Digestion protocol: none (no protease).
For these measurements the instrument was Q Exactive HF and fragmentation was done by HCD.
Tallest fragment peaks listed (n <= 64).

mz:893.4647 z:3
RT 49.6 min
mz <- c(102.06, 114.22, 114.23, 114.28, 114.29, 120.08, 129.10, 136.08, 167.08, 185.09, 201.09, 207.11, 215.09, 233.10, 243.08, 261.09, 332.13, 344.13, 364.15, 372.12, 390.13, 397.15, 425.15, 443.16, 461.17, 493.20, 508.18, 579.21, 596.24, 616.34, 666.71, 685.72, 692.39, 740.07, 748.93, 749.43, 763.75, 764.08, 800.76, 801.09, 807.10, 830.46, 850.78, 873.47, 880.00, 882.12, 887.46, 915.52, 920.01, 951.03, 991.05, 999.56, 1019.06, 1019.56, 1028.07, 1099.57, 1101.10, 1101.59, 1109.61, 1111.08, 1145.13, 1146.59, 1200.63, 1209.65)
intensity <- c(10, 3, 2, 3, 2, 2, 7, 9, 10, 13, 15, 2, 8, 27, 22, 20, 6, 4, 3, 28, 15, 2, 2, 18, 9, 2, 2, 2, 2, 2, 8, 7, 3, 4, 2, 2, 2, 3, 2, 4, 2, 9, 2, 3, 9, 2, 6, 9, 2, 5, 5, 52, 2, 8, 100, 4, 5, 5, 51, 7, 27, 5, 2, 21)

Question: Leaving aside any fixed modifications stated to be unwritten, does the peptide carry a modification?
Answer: No, nothing to report.

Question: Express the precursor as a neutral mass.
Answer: Multiplying (m/z − 1.00728) by 3 gives a neutral mass of 2677.372 Da.

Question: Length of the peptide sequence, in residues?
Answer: Residues: 23.

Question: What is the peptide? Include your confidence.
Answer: EMEAYGPAAVYLRKPEKERIEAQ - 99%

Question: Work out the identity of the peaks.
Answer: 102.06 a1, 136.08 immonium Y, 201.09 y2-NH3, 233.10 a2, 243.08 b2-H2O, 261.09 b2, 332.13 internal MEA, 364.15 internal EAY, 372.12 b3-H2O, 390.13 b3, 443.16 b4-H2O, 461.17 b4, 616.34 y5, 692.39 y11^2, 748.93 y12^2, 749.43 y12^2 M+1, 763.75 y20^3, 830.46 y13^2, 873.47 y7, 880.00 y14^2, 887.46 precursor-H2O^3, 915.52 y15^2, 951.03 y16^2, 991.05 y17-NH3^2, 999.56 y17^2, 1019.06 y18-H2O^2, 1019.56 y18-NH3^2, 1028.07 y18^2, 1099.57 y9, 1101.10 y19-NH3^2, 1109.61 y19^2, 1145.13 y20^2, 1200.63 y21-H2O^2, 1209.65 y21^2